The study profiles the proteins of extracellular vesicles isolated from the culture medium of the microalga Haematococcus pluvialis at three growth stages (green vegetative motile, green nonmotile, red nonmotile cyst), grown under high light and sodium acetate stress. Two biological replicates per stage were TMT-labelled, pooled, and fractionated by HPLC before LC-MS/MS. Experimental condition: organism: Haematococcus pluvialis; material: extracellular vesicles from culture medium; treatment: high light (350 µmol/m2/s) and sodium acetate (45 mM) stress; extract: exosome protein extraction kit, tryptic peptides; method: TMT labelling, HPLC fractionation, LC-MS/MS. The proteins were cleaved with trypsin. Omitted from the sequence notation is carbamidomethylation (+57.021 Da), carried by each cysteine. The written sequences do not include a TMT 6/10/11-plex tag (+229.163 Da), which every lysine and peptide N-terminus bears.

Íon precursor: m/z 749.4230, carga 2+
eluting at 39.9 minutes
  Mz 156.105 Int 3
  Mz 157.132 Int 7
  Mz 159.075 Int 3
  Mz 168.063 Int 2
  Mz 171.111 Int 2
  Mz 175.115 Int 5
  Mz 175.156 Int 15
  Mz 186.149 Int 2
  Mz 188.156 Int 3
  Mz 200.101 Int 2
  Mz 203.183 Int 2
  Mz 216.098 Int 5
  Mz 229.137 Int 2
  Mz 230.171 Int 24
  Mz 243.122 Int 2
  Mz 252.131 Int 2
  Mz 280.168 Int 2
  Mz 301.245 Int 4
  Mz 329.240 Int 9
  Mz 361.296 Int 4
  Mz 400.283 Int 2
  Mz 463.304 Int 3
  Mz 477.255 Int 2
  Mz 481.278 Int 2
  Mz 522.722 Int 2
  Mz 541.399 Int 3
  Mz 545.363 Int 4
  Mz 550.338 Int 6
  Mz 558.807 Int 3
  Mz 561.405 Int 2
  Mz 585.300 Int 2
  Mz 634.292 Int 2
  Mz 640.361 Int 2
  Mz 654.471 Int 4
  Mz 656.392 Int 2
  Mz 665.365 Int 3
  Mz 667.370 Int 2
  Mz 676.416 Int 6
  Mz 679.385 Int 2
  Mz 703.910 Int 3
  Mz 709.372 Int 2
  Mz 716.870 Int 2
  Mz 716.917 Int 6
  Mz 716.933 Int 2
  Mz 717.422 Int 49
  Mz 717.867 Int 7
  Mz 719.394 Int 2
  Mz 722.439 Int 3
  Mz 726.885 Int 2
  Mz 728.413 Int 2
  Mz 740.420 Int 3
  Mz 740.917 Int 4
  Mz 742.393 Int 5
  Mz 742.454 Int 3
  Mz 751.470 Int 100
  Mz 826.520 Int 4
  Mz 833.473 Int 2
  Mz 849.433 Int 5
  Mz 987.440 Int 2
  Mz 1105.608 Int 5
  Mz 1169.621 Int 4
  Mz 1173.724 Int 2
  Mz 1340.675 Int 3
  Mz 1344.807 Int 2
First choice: VPFM[Oxidation]IDSSK
ID confidence: 90%
Modified residues: oxidation on M4; Molecular formula: C62[13C]8H114N12[15N]2O19S; Share of listed intensity explained: 32%; Cleavages seen: 4 of 8; Protein: methionine synthase (HaLaN_14731, A0A699ZGR5); Residues the ladder does not order: P2-I5, S8-K9
Peaks accounted for: 230.171 is whole tag | 301.245 is a1 | 329.240 is b1 | 463.304 is y2 | 545.363 is a3 | 550.338 is y3 | 585.300 is y8^2+ | 656.392 is b4-64 | 665.365 is y4 | 717.422 is precursor-64^2+ | 740.420 is precursor-18^2+ | 740.917 is precursor-17^2+ | 833.473 is b5 | 1105.608 is y8-64 | 1169.621 is y8